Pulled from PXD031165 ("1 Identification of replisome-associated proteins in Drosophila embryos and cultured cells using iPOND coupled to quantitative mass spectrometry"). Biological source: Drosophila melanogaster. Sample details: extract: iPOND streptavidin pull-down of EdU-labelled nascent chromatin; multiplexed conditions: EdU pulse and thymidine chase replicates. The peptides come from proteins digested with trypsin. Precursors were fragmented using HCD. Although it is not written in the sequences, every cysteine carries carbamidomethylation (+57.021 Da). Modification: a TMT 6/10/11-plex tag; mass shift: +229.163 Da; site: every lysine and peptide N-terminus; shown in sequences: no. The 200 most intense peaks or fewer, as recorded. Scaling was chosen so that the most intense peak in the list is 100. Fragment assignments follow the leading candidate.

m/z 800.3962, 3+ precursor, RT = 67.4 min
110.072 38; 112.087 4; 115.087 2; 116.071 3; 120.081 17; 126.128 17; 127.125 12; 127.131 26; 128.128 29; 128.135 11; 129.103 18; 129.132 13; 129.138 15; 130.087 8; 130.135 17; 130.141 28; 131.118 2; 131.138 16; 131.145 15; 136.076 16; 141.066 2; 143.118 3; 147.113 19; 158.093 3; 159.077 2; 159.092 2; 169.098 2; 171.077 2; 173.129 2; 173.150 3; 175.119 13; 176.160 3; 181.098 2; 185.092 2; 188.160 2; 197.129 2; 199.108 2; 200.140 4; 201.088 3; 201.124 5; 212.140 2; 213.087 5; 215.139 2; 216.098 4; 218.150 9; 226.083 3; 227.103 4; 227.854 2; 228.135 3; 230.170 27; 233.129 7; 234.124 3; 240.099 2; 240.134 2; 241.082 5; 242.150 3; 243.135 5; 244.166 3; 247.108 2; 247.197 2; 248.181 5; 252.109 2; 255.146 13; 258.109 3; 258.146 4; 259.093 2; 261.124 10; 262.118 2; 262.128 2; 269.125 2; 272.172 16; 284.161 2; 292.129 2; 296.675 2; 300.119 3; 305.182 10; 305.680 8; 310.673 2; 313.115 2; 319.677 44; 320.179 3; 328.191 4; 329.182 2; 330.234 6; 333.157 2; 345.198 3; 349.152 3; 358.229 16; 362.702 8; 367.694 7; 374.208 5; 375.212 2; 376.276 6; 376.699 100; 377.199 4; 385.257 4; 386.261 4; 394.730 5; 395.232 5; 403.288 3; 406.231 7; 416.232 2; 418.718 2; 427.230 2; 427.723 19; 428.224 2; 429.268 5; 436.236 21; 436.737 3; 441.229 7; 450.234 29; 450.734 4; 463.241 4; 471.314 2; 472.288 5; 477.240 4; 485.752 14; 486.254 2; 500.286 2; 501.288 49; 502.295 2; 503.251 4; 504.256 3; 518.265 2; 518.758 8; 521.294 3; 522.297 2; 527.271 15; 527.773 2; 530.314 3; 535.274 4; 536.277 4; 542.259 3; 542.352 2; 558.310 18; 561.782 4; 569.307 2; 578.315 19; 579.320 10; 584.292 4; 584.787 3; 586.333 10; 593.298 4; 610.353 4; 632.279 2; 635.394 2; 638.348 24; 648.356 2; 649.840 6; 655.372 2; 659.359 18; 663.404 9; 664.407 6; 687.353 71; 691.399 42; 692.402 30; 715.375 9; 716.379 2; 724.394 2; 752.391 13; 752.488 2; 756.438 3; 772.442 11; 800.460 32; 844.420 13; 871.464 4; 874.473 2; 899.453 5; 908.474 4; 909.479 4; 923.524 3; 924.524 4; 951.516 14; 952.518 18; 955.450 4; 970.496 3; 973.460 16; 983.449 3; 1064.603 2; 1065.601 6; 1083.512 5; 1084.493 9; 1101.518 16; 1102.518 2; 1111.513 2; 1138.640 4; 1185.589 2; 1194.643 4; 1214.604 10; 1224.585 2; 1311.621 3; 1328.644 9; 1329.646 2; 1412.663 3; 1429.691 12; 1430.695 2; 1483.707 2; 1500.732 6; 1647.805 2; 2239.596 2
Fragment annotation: 376.699 b5++, 501.288 b3, 319.677 b4++, 110.072 imm. H, 128.128 reporter ion, 450.234 b6++, 130.141 reporter ion, 230.170 whole tag, 127.131 reporter ion, 638.348 b4, 126.128 reporter ion, 130.135 reporter ion, 120.081 imm. F, 973.460 y8, 272.172 y2, 131.138 reporter ion, 1101.518 y9, 129.138 reporter ion, 527.271 b8-H2O++, 131.145 reporter ion, 485.752 b7++, 752.391 b5, 175.119 y1, 844.420 y7, 129.132 reporter ion, 255.146 y2-NH3, 1429.691 y12, 127.125 reporter ion, 128.135 reporter ion, 1214.604 y10, 586.333 y5, 1328.644 y11, 715.375 y6, 1084.493 y9-NH3, 441.229 b6-H2O++, 367.694 b5-H2O++, 1500.732 y13, 649.840 b10++, 241.082 int. EE-H2O, 899.453 b6, 1083.512 y9-H2O, 201.124 int. SL, 472.288 y4, 593.298 b9++, 477.240 b7-NH3++, 584.292 b9-H2O++, 216.098 int. TN, 385.257 y3, 450.734 b6++ isotope, 955.450 y8-H2O, 871.464 a6, 112.087 imm. R-NH3, 610.353 a4, 377.199 b5++ isotope, 1311.621 y11-NH3, 158.093 y1-NH3, 584.787 b9-NH3++, 320.179 b4++ isotope, 542.259 y9-H2O++, 1412.663 y12-NH3, 970.496 b7, 228.135 y4-NH3++, 234.124 int. NF-CO, 242.150 int. LQ, 258.109 int. QE, 724.394 a5, 486.254 b7++ isotope, 333.157 int. NFA, 252.109 int. HN, 1185.589 b9, 527.773 b8-H2O++ isotope, 1102.518 y9 isotope, 259.093 int. EE, 1483.707 y13-NH3, 310.673 b4-H2O++, 329.182 int. TNL, 240.099 int. QE-H2O, 1647.805 y14, 262.118 int. NF, 173.129 int. SL-CO, 1329.646 y11 isotope, 1430.695 y12 isotope, 569.307 y5-NH3, 716.379 y6 isotope, 502.295 b3 isotope
Sequence: GVDHNFATNLQEEENSLPR (99%)
Modifications: only the fixed ones | Elemental formula: C99[13C]4H160N29[15N]O36 | Precursor error: -2.0 ppm | Share of listed intensity explained: 55% | Precursor neutral mass: 2398.167 Da